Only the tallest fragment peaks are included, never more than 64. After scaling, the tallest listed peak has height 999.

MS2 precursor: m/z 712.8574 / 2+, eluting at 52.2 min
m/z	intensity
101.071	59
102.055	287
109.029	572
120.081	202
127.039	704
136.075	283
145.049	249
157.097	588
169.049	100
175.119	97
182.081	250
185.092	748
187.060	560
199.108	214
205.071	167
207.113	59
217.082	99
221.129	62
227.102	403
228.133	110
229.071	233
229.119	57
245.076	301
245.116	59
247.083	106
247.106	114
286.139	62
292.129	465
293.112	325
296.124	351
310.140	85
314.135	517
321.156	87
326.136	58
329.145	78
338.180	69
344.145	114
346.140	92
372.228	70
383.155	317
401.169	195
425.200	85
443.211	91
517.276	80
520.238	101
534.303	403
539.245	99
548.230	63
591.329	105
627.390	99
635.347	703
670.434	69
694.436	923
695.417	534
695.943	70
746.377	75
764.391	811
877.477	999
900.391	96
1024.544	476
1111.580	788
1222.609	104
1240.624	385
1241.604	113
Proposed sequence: SPESFLETPVYR
ID confidence: almost certain, 99%
Modified residues: none | Cleavages seen: 9 of 11 | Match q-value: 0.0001 | Precursor neutral mass: 1423.700 Da | Residues the ladder does not order: S1-P2, P9-V10
Fragment annotation: 175.119 = y1, 338.180 = y2, 534.303 = y4, 635.347 = y5, 764.391 = y6, 877.477 = y7, 1024.544 = y8, 1111.580 = y9, 1240.624 = y10, 185.092 = b2, 314.135 = b3, 401.169 = b4, 548.230 = b5, 321.156 = y2-NH3, 517.276 = y4-NH3, 746.377 = y6-H2O, 1222.609 = y10-H2O, 296.124 = b3-H2O, 383.155 = b4-H2O, 157.097 = a2, 286.139 = a3, 520.238 = a5, 199.108 = internal TP, 217.082 = internal ES, 227.102 = internal PE, 102.055 = E immonium, 120.081 = F immonium, 136.075 = Y immonium

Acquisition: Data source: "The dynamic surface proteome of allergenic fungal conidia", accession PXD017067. Proteolysis was carried out with trypsin. The instrument in this experiment was Q Exactive.